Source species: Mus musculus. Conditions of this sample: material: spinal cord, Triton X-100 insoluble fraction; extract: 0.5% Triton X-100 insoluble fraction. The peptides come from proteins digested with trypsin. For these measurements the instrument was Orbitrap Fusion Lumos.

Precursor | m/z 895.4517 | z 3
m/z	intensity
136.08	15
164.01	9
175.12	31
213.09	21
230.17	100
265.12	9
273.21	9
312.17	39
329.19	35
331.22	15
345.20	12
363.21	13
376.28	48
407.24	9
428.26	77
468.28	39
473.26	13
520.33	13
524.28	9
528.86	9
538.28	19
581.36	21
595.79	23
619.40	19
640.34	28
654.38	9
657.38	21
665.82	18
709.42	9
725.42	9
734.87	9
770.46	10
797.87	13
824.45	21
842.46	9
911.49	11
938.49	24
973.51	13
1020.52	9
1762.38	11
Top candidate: [TMT6plex]-THIQDNHDGTYTVAYVPDVPGR (prob. 0.99)
PTMs: a TMT 6/10/11-plex tag on the N-terminus | Error: +5.2 ppm | Cleavages seen: 13 of 21 | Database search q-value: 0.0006 | Species: Mus musculus | Precursor neutral mass: 2683.333 Da
Annotated peaks:
- imm Y, 136.08
- y1, 175.12
- int(PD), 213.09
- tag ion, 230.17
- int(TY), 265.12
- y3-NH3, 312.17
- y3, 329.19
- b1, 331.22
- y4, 428.26
- b2, 468.28
- b7++, 538.28
- b3, 581.36
- b8++, 595.79
- y6, 640.34
- b10-H2O++, 665.82
- b4, 709.42
- b12-H2O++, 797.87
- b5, 824.45
- b6, 938.49
- y9, 973.51